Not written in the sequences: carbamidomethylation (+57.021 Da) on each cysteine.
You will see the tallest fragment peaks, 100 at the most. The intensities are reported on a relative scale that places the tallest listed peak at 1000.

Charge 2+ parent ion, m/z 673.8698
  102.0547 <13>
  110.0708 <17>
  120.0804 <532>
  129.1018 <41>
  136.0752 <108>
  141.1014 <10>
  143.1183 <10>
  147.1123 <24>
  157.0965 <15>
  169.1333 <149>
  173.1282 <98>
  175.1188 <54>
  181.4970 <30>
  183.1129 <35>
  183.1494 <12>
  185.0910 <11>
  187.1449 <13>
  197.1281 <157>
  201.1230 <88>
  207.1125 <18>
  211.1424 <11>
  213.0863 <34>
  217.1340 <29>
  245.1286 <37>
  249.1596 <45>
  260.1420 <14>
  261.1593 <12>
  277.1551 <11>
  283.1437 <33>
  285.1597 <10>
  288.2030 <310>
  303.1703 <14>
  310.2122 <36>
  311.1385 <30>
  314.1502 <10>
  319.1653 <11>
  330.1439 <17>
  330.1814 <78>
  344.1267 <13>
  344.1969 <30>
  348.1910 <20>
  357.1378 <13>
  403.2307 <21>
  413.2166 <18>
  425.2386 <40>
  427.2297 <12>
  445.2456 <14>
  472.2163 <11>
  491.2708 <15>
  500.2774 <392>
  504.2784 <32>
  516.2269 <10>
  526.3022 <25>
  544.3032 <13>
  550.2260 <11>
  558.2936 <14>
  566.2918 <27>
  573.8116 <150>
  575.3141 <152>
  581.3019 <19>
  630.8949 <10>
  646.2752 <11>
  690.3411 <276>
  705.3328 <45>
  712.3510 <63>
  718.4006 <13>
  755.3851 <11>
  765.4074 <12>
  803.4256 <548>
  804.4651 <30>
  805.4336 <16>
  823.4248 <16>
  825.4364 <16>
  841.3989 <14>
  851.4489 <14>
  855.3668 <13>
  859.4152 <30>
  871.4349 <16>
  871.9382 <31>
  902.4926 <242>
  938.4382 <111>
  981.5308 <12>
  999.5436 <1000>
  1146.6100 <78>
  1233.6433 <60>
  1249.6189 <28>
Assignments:
175.1188 y1 +R
288.2030 y2 +L
403.2307 y3 +D
504.2784 y4 +T
575.3141 y5 +A
690.3411 y6 +D
803.4256 y7 +L
902.4926 y8 +V
999.5436 y9 +P
500.2774 y9^2
1146.6100 y10 +F
573.8116 y10^2
1233.6433 y11 +S
201.1230 b2 +LS
348.1910 b3 +F
445.2456 b4 +P
558.2936 y5-NH3
981.5308 y9-H2O
491.2708 y9-H2O^2
183.1129 b2-H2O
330.1814 b3-H2O
427.2297 b4-H2O
526.3022 b5-H2O
173.1282 a2
169.1333 int PV-CO
197.1281 int PV
217.1340 int FP-CO
245.1286 int FP
310.2122 int PVL
344.1969 int FPV
425.2386 int PVLD
120.0804 imm(F)
Candidate sequences:
1. LSFPVLDATDLR | 0.99
Mods: none | Elemental formula: C61H99N15O19 | Precursor error: +0.7 ppm | Matched intensity: 80% | Bonds covered: 11 of 11 | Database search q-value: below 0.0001 | Protein's organism: Toxoplasma gondii | Residues whose order the peaks leave open: none

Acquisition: Material from Toxoplasma gondii ME49 was analysed. Experimental condition: strain: ME49; extract: in-gel tryptic digest. Protease: trypsin. Spectra from Orbitrap Eclipse.